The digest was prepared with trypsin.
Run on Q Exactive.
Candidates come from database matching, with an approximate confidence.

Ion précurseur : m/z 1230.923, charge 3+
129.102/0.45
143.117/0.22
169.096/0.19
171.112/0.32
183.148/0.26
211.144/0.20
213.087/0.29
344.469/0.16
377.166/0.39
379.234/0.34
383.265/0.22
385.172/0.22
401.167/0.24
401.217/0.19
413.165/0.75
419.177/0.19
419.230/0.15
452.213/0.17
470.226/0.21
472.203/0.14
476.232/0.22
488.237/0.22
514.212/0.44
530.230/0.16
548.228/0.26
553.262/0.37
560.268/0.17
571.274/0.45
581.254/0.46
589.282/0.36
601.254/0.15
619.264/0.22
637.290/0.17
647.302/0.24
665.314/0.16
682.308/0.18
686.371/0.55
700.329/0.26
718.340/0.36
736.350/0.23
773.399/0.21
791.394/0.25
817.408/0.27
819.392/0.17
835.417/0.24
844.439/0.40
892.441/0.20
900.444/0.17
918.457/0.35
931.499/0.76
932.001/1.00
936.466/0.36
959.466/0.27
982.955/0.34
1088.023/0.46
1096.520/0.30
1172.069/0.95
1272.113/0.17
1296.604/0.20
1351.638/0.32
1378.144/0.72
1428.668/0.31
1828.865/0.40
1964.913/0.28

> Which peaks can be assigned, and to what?
377.17 = y3, 476.23 = y4, 686.37 = y6, 773.40 = y7, 844.44 = y8, 959.47 = y9, 1096.52 = y10, 1296.60 = y12, 1964.91 = y18, 982.96 = y18++, 1088.02 = y20++, 1172.07 = y22++, 1272.11 = y24++, 1378.14 = y26++, 1428.67 = y27++, 171.11 = b2, 488.24 = b5, 589.28 = b6, 736.35 = b7, 835.42 = b8, 936.47 = b9, 129.10 = y1-H2O, 470.23 = b5-H2O, 571.27 = b6-H2O, 718.34 = b7-H2O, 817.41 = b8-H2O, 918.46 = b9-H2O, 143.12 = a2, 169.10 = int. PA, 183.15 = int. PL-CO, 211.14 = int. PL, 213.09 = int. PD, 379.23 = int. PAPL, 385.17 = int. TPDA, 413.17 = int. PDAE, 419.18 = int. STET, 581.25 = int. PDAEPA

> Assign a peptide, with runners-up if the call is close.
AVSTETFVTPDAEPAPLPAEEIEAEHDASPLVDDK
Conf.: confident, 99%
Alternative assignments: -

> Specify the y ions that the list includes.
y3, y4, y6, y7, y8, y9, y10, y12, y18, y20, y22, y24, y26 and y27.

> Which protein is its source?
Phosphatidylserine decarboxylase proenzyme (psd, P0A8K3, Escherichia coli), residues 284 to 318.